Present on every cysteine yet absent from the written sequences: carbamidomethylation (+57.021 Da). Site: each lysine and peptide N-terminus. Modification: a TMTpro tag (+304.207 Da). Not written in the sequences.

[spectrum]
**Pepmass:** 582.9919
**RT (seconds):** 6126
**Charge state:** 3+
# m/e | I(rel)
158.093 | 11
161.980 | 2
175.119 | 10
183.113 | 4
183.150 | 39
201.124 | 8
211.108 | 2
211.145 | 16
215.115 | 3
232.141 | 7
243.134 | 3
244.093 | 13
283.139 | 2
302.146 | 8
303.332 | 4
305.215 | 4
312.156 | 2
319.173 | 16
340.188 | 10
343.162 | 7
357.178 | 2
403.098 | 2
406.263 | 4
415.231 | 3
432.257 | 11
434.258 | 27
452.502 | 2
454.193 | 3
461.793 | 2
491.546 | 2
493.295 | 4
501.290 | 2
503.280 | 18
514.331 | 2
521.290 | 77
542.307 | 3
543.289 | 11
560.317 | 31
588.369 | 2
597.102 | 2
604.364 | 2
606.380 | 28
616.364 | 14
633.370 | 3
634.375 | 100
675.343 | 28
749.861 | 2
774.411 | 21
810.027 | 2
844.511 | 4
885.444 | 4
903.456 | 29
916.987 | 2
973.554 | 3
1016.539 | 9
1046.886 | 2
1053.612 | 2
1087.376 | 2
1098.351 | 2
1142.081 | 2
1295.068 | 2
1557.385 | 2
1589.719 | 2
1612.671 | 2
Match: ESLPIEVDQLSGR
Conf.: almost certain, 99%
Other contenders: nothing close
Elemental formula: C69[13C]7H128N18[15N]2O26 | Monoisotopic mass: 1745.9484 Da | Precursor mass error: +3.1 ppm | Bonds covered: 12 of 12 | Protein: Oxidation resistance protein 1 (Oxr1, Q4V8B0) | Species: Rattus norvegicus | Precursor neutral mass: 1745.954 Da | Order not fixed by the main ion series: none
Labelled peaks: 175.12 -> y1, 232.14 -> y2, 319.17 -> y3, 432.26 -> y4, 560.32 -> y5, 675.34 -> y6, 774.41 -> y7, 903.46 -> y8, 1016.54 -> y9, 434.26 -> b1, 521.29 -> b2, 634.38 -> b3, 844.51 -> b5, 973.55 -> b6, 158.09 -> y1-NH3, 215.12 -> y2-NH3, 302.15 -> y3-NH3, 415.23 -> y4-NH3, 542.31 -> y5-H2O, 543.29 -> y5-NH3, 885.44 -> y8-H2O, 503.28 -> b2-H2O, 616.36 -> b3-H2O, 406.26 -> a1, 493.30 -> a2, 606.38 -> a3, 183.11 -> int SL-H2O, 183.15 -> int LP-CO, 201.12 -> int SL, 211.15 -> int LP, 243.13 -> int IE, 244.09 -> int DQ, 340.19 -> int PIE, 343.16 -> int VDQ, 357.18 -> int DQL, 305.22 -> intact tag

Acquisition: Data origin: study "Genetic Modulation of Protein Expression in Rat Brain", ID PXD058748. The sample was prepared from Rattus norvegicus. Conditions of this sample: material: whole brain. Enzymatic digestion was performed using trypsin. For these measurements the instrument was Orbitrap Fusion and fragmentation was done by HCD.